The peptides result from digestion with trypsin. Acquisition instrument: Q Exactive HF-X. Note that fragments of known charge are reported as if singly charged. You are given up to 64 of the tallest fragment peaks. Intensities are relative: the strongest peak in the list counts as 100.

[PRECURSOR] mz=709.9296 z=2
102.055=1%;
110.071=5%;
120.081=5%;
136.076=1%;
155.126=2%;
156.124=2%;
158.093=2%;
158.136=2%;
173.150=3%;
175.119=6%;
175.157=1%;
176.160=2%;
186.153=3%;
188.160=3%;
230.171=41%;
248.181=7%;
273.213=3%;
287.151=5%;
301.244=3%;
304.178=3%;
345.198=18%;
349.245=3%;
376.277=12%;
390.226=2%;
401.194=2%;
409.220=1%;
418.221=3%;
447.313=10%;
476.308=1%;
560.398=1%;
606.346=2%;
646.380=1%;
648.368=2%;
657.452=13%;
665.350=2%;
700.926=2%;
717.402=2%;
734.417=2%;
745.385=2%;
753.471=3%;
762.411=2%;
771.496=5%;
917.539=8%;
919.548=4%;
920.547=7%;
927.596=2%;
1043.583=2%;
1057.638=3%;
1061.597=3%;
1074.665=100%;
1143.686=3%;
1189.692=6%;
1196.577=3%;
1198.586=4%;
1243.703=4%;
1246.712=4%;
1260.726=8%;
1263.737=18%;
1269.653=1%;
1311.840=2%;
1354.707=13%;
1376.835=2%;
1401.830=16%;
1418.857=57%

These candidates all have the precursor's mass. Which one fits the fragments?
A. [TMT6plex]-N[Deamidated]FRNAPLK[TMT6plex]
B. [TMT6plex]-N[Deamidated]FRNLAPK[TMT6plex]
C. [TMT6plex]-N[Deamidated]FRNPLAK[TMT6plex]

Answer: C

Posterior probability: 0.99
Marked peaks:
1074.665: y7
1418.857: parent
230.171: whole tag
345.198: b1
657.452: y4
376.277: y1
447.313: y2
771.496: y5
120.081: Imm-F
418.221: int(FRN)
1057.638: y7-17
762.411: b4
700.926: parent-18(2+)
648.368: b3
745.385: b4-17
927.596: y6
734.417: a4
1043.583: b7
560.398: y3